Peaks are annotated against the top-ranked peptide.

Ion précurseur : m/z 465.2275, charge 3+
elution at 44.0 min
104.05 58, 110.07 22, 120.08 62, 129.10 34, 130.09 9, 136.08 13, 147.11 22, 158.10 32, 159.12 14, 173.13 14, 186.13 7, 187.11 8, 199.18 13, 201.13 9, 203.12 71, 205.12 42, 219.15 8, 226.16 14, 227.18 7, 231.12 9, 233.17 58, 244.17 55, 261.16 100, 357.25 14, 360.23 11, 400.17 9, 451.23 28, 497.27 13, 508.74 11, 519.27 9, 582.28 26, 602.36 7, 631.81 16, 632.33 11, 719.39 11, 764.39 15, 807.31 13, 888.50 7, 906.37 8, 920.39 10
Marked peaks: y1 +K 147.11, y2 +P 244.17, y3 +L 357.25, y6 +YED 764.39, y7^2 +H 451.23, y8^2 +D 508.74, y9^2 +F 582.28, y10^2 +V 631.81, b2 +MV 231.12, y1-18 129.10, y1-17 130.09, y2-18 226.16, a2 203.12, FDH internal 400.17, imm M 104.05, imm H 110.07, imm F 120.08, imm Y 136.08
Interpretation: MVFDHYEDLPK
Estimated probability: 99%
Not ruled out: -
Modified residues: none; Matched intensity: 54%; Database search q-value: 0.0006; Cleavage: one end was not made by the enzyme

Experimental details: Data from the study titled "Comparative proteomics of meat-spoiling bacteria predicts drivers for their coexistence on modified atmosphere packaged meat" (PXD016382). Recorded for this sample: material: bacterial cells; medium: meat simulation medium; time: exponential growth phase. Proteins were subjected to digestion with trypsin. Spectra were acquired by HCD fragmentation; the instrument was Q Exactive HF-X.